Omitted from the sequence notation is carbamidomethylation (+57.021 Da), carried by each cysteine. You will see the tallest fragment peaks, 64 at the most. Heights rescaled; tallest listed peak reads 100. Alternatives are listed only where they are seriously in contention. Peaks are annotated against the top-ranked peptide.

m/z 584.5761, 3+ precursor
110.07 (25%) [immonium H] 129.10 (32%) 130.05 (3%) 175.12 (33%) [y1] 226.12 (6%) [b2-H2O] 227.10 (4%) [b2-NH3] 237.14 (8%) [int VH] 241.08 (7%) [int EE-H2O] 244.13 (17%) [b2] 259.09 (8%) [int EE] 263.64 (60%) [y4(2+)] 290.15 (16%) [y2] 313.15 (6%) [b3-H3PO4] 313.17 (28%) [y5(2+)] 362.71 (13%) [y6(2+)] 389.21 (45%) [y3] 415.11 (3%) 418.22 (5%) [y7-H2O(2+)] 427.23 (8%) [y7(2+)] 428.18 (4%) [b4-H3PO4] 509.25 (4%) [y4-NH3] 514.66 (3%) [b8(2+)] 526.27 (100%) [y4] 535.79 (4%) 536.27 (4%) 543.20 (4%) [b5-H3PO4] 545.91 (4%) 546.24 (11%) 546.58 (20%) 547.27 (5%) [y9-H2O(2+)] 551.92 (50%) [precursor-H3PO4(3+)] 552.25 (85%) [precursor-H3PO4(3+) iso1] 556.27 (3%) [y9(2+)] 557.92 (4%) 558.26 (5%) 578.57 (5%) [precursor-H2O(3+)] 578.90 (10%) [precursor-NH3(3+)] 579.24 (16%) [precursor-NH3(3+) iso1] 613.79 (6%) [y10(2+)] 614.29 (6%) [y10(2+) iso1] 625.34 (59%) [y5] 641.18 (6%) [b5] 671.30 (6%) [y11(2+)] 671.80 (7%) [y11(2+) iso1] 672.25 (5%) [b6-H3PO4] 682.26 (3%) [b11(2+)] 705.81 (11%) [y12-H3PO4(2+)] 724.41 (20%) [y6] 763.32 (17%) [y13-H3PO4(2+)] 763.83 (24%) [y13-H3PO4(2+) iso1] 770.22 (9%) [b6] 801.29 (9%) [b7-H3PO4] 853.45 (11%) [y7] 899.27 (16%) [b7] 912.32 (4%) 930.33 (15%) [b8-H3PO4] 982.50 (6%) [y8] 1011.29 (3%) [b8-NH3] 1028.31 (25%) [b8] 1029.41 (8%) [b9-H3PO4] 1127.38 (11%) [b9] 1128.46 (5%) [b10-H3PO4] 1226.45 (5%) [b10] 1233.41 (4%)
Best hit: KDS[Phospho]DDEEEVVHVDR
Conf.: 0.99
Other candidates: n/a
Modified residues: phosphorylation on S3
Formula: C67H107N20O33P
Theoretical neutral mass: 1750.7047 Da
Precursor error: +1.0 ppm
Intensity explained: 90%
Bonds covered: 12 of 13
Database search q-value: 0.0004
Organism: Homo sapiens
Measured neutral mass: 1750.706 Da
Peptide ends: one end was not made by the enzyme

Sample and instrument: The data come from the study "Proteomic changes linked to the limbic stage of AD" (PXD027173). The sample under study is from Homo sapiens. Sample conditions: material: brain tissue, entorhinal cortex; clinical group: Alzheimer's disease (Braak stage III-IV); extract: Fe(III)-IMAC phosphopeptide enrichment. The digestion used trypsin. Acquisition: HCD on Q Exactive HF.